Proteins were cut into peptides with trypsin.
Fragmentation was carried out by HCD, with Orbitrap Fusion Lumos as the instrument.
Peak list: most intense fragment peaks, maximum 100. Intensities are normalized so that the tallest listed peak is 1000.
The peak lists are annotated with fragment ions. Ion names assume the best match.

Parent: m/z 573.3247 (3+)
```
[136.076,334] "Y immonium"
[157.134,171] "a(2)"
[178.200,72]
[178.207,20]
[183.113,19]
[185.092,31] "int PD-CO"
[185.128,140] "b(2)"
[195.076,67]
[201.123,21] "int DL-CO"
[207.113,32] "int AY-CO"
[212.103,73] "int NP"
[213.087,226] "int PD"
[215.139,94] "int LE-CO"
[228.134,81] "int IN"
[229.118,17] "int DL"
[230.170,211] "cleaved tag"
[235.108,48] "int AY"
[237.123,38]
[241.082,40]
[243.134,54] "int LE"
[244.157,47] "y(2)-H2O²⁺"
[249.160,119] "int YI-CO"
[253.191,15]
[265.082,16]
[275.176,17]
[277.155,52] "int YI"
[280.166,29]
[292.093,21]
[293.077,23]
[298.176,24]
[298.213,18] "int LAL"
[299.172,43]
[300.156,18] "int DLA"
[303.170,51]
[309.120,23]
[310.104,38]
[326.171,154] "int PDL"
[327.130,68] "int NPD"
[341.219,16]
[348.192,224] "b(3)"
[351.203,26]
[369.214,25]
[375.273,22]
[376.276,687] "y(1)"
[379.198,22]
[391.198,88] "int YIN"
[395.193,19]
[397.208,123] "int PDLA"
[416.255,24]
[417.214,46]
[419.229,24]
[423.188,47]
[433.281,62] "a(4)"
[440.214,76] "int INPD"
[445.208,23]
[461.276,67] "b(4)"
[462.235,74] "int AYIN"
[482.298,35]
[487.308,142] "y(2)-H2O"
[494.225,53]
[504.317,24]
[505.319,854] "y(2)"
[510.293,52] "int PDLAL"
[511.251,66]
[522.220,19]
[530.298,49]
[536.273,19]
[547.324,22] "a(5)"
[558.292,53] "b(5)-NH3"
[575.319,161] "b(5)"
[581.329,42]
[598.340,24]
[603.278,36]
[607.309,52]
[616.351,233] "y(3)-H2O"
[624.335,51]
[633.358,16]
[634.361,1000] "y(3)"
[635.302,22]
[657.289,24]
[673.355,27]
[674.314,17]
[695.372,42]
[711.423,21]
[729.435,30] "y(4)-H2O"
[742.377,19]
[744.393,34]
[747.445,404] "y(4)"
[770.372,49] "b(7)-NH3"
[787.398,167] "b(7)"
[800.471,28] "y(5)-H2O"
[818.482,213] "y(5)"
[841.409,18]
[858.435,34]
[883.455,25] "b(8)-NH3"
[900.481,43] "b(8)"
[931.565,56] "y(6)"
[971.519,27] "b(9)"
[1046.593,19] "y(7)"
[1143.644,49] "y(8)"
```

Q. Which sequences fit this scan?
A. LAYINPDLALEEK(tmt)
Probability: 99%

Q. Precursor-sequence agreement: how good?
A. From the calculated m/z, 573.3240, an error of +1.3 ppm follows.

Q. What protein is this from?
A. Stress-induced-phosphoprotein 1 (Stip1, Q60864), residues 352 to 364.

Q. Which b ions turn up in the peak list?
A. b2, b3, b4, b5, b7, b8 and b9.